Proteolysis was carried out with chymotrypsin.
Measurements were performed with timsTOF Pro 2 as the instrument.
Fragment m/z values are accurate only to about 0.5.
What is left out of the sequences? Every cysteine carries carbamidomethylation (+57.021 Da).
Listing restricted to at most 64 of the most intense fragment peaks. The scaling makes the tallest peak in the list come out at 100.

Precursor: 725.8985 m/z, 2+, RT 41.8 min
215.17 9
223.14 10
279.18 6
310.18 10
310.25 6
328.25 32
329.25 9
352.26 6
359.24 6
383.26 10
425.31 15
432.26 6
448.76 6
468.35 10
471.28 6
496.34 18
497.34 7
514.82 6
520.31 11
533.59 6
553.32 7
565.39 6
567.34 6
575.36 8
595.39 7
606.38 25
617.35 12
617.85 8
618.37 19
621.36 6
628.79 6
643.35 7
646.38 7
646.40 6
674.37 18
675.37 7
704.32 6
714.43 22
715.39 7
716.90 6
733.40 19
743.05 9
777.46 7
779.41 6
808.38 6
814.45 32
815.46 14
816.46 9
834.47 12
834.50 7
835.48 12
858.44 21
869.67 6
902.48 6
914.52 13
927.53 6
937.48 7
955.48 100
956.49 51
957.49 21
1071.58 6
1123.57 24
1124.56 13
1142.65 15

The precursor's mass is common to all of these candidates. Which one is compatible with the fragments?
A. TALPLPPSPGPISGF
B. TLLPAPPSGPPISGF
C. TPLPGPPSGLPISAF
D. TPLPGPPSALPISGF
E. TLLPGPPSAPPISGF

Candidate B. Tally of matched b and y ions: 9 for A, 14 for B, 1 for C, 4 for D and 9 for E.

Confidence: 0.99
Interpreted peaks: 955.48 y10, 956.49 y10 13C, 328.25 b3, 1123.57 y12, 858.44 y9, 496.34 b5, 674.37 y7, 425.31 b4, 1124.56 y12 13C, 834.47 b9, 617.35 y6, 520.31 y5, 310.18 y3, 468.35 a5, 223.14 y2, 215.17 b2, 575.36 b6-H2O, 497.34 b5 13C, 675.37 y7 13C, 777.46 b8, 937.48 y10-H2O, 565.39 a6, 716.90 p-H2O²⁺